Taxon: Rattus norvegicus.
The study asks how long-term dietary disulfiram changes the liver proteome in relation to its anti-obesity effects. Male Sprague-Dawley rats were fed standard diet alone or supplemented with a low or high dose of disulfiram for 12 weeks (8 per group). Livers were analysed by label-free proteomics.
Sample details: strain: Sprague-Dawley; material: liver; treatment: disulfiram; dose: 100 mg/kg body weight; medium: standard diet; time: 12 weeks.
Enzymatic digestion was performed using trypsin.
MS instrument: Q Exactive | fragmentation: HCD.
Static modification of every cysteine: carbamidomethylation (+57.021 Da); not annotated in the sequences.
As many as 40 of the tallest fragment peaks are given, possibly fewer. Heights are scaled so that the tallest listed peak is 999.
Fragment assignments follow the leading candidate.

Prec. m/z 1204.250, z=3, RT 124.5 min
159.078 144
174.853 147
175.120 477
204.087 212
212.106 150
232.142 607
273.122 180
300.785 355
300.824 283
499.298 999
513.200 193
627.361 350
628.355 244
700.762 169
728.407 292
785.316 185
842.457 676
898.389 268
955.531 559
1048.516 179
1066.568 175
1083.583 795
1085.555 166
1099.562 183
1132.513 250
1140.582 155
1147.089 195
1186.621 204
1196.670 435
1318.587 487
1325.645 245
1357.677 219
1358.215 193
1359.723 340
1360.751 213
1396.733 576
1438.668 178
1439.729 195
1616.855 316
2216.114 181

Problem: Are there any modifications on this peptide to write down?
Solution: No, there is none to report.

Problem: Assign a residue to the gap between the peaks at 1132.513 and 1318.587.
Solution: Gap 186.074: tryptophan (W), residue mass 186.079.

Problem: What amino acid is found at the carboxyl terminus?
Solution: Residue: arginine (R).

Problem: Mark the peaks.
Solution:
175.120,y1
232.142,y2
499.298,y5
627.361,y6
728.407,y7
842.457,y8
955.531,y9
1083.583,y10
1196.670,y11
1359.723,y12
1616.855,y14
1147.089,y20^2+
159.078,b2
273.122,b3
785.316,b8
898.389,b9
1132.513,b11
1318.587,b12
1066.568,y10-17
212.106,int(NP)
513.200,int(PNGED)

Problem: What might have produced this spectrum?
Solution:
* TGNPNGEDLPHWPVLDHDEQYLQLNTQPAVGR (prob. 99%)